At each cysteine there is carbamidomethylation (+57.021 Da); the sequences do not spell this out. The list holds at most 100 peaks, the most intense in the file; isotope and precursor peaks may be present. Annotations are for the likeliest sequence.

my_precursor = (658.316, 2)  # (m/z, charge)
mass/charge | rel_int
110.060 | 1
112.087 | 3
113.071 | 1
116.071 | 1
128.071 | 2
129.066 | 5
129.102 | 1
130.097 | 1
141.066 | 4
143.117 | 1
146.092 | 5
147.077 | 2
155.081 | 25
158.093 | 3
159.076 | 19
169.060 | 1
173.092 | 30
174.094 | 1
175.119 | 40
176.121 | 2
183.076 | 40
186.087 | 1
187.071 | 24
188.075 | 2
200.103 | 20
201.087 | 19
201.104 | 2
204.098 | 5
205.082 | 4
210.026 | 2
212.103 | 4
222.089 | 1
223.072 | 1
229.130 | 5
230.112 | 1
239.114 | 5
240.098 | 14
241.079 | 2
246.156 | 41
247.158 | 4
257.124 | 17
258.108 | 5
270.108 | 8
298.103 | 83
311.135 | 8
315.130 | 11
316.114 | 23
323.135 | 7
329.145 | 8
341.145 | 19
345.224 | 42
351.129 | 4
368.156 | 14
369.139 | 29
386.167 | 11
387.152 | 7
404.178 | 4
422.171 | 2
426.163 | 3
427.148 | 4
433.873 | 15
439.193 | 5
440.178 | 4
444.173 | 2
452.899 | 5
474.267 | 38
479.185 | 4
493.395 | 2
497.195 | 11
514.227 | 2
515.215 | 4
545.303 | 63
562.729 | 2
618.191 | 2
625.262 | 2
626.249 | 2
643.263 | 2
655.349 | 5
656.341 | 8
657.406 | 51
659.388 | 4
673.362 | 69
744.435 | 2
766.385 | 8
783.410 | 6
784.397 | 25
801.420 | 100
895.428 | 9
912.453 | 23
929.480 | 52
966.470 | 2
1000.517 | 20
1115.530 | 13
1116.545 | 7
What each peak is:
175.119 → y1 +R
246.156 → y2 +A
345.224 → y3 +V
474.267 → y4 +E
545.303 → y5 +A
673.362 → y6 +Q
801.420 → y7 +Q
929.480 → y8 +Q
1000.517 → y9 +A
201.087 → b2 +EA
316.114 → b3 +D
387.152 → b4 +A
643.263 → b6 +QQ
158.093 → y1-NH3
229.130 → y2-NH3
655.349 → y6-H2O
656.341 → y6-NH3
783.410 → y7-H2O
784.397 → y7-NH3
912.453 → y8-NH3
183.076 → b2-H2O
298.103 → b3-H2O
369.139 → b4-H2O
497.195 → b5-H2O
625.262 → b6-H2O
173.092 → a2
159.076 → internal AD-CO
187.071 → internal AD
200.103 → internal AQ
257.124 → internal QQ
258.108 → internal ADA
311.135 → internal QAE-H2O
315.130 → internal DAQ
329.145 → internal QAE
386.167 → internal ADAQ
112.087 → imm R-NH3
174.094 → a2 isotope
176.121 → y1 isotope
188.075 → internal AD isotope
201.104 → internal AQ isotope
247.158 → y2 isotope
Peptide call: EADAQQQAEVAR, probability 99%
Elemental formula: C52H86N18O22 | Calculated monoisotopic mass: 1314.6164 Da | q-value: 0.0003 | Species: Synechococcus elongatus

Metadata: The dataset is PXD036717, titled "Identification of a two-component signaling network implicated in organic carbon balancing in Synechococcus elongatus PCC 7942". The sample originates from Synechococcus elongatus PCC 7942 = FACHB-805. Experimental condition: strain: PCC 7942; material: cells; genotype: sucrose export strain (CscB-SPS); extract: streptavidin-enriched biotinylated proteins; comparison: RpaA-APEX2 bait versus parent strain without fusion. The peptides come from proteins digested with trypsin. The instrument was Q Exactive. Note that fragments of known charge are reported as if singly charged.